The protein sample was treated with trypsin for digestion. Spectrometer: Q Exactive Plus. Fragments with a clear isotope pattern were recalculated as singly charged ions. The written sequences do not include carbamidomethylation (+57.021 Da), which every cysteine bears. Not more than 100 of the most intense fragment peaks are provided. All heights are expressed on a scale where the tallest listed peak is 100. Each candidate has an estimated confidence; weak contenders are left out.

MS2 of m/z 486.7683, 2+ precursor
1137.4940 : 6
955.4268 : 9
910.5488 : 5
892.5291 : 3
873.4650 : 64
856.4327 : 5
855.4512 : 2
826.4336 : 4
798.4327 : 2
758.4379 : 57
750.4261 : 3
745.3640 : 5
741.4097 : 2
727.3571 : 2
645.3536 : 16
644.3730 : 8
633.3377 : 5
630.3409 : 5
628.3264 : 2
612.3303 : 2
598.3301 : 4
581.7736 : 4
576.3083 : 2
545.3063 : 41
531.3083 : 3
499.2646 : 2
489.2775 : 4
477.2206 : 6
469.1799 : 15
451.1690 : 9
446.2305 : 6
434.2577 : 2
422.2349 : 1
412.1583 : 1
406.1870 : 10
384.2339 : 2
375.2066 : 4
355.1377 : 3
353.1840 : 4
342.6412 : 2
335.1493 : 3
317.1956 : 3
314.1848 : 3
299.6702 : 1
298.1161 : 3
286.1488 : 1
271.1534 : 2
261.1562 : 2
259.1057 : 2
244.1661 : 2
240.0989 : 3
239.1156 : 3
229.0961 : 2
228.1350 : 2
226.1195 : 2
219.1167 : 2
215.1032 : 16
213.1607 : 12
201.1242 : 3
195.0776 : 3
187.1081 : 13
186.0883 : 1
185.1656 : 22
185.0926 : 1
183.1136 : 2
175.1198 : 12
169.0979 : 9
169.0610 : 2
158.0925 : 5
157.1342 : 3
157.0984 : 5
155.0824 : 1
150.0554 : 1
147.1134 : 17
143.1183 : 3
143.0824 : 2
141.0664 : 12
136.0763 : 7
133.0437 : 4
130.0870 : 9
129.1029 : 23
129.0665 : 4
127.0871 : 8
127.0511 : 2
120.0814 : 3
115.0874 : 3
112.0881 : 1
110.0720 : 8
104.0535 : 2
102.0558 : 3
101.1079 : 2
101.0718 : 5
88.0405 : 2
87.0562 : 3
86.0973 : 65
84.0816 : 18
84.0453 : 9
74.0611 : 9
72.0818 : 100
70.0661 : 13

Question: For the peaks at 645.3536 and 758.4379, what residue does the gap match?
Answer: With a residue mass of 113.0841, leucine or isoleucine (L/I) matches the gap of 113.0843.

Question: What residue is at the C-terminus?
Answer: Lysine, i.e. K.

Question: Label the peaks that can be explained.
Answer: y1 +K 147.1134, y3 +PM 375.2066, y4 +R 531.3083, y5 +N 645.3536, y6 +L 758.4379, y7 +D 873.4650, b2 +VD 215.1032, b5 +LNR 598.3301, b5^2 299.6702, b7 +PM 826.4336, y1-H2O 129.1029, y1-NH3 130.0870, y5-NH3 628.3264, y6-NH3 741.4097, y7-H2O 855.4512, y7-NH3 856.4327, a2 187.1081, a7 798.4327, int LN 228.1350, int NR 271.1534, int LNR 384.2339, int DLNR 499.2646, imm(P) 70.0661, imm(V) 72.0818, imm(K-NH3) 84.0816, imm(L/I) 86.0973, imm(N) 87.0562, imm(D) 88.0405, imm(K) 101.1079, imm(M) 104.0535, imm(R-NH3) 112.0881

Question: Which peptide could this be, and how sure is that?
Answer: VDLNRPMK
Confidence: firm

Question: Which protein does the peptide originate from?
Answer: Fumarate hydratase class I (HWQ14_17640, A0A7H8UI07), residues 361 to 368; number of other genes with the same peptide: 9.

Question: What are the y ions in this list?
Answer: y1, y3, y4, y5, y6 and y7.